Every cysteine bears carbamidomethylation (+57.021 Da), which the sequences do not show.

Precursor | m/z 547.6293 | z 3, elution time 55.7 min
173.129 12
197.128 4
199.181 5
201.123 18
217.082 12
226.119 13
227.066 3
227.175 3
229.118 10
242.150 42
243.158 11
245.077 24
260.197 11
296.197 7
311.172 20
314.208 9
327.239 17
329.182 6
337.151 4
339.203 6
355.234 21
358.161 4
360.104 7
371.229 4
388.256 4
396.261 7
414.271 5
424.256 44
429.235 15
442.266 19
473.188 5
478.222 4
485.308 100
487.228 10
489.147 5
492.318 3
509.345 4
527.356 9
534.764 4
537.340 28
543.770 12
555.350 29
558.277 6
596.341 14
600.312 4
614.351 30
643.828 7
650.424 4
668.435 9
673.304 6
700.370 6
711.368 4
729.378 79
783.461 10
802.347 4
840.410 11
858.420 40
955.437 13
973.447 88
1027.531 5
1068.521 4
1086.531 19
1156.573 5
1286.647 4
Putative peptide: AGIISLLDEDEPQLK
Reliability: very high, 99%
Chemical formula: C72H121N17O26
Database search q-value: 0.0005
Species: Homo sapiens
Stretches of unproven order: A1-I3, L14-K15
Peak annotations: 173.13 internal-IS-28 | 199.18 internal-II-28 | 201.12 internal-IS | 217.08 internal-DE-28 | 226.12 internal-PQ | 227.07 internal-DE-18 | 227.18 internal-II | 229.12 internal-LD | 242.15 b3 | 243.16 y4^2+ | 245.08 internal-DE | 260.20 y2 | 296.20 internal-IIS-18 | 314.21 internal-IIS | 327.24 a4 | 339.20 internal-PQL | 355.23 b4 | 358.16 internal-LDE | 360.10 internal-DED | 371.23 y3-17 | 388.26 y3 | 414.27 a5 | 424.26 b5-18 | 429.24 internal-SLLD | 442.27 b5 | 473.19 internal-LDED | 478.22 y8-18^2+ | 485.31 y4 | 487.23 y8^2+ | 489.15 internal-DEDE | 527.36 a6 | 534.76 y9-18^2+ | 537.34 b6-18 | 543.77 y9^2+ | 555.35 b6 | 596.34 y5-18 | 600.31 y10^2+ | 614.35 y5 | 643.83 y11^2+ | 650.42 b7-18 | 668.44 b7 | 700.37 y12^2+ | 711.37 y6-18 | 729.38 y6 | 783.46 b8 | 840.41 y7-18 | 858.42 y7 | 955.44 y8-18 | 973.45 y8 | 1027.53 b10 | 1068.52 y9-18 | 1086.53 y9 | 1156.57 b11 | 1286.65 y11

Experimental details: Derived from Homo sapiens. Recorded for this sample: treatment: in situ SDA crosslinking with UV; fraction: SEC fraction 7. The sample was digested using trypsin. Instrument: Orbitrap Eclipse.